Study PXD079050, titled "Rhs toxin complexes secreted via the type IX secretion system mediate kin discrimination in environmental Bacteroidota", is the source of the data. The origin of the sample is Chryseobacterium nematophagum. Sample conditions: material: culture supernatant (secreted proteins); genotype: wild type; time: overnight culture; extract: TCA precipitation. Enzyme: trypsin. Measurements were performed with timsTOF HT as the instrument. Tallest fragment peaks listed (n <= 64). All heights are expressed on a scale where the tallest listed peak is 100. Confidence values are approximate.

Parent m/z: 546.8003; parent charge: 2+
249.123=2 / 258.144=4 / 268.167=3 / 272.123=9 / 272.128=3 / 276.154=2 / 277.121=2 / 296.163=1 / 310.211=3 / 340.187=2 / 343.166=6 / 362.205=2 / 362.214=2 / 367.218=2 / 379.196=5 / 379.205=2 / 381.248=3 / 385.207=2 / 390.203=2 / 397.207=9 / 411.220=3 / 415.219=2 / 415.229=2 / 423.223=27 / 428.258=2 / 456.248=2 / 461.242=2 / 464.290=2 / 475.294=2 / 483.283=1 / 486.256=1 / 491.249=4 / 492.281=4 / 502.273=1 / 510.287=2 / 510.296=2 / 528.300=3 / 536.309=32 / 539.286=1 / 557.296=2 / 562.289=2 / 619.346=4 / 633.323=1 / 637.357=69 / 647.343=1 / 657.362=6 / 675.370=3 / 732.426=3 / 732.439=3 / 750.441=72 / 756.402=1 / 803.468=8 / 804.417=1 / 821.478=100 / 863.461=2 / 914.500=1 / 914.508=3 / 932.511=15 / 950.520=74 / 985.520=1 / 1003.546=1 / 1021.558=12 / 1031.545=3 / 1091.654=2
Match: AAEALTLFEK, near certain, 99%
Modified residues: none; Calculated monoisotopic mass: 1091.5863 Da; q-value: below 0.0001; Neutral mass: 1091.586 Da
Assigned peaks:
- 276.154: y2
- 423.223: y3
- 536.309: y4
- 637.357: y5
- 750.441: y6
- 821.478: y7
- 950.520: y8
- 1021.558: y9
- 272.123: b3
- 343.166: b4
- 456.248: b5
- 557.296: b6
- 258.144: y2-H2O
- 619.346: y5-H2O
- 732.426: y6-H2O
- 803.468: y7-H2O
- 932.511: y8-H2O
- 1003.546: y9-H2O
- 502.273: y9-H2O(2+)
- 539.286: b6-H2O
- 249.123: int(FE-CO)
- 277.121: int(FE)
- 362.205: int(TLF)
- 385.207: int(AEAL)
- 390.203: int(LFE)
- 415.219: int(EALT)
- 475.294: int(LTLF)
- 491.249: int(TLFE)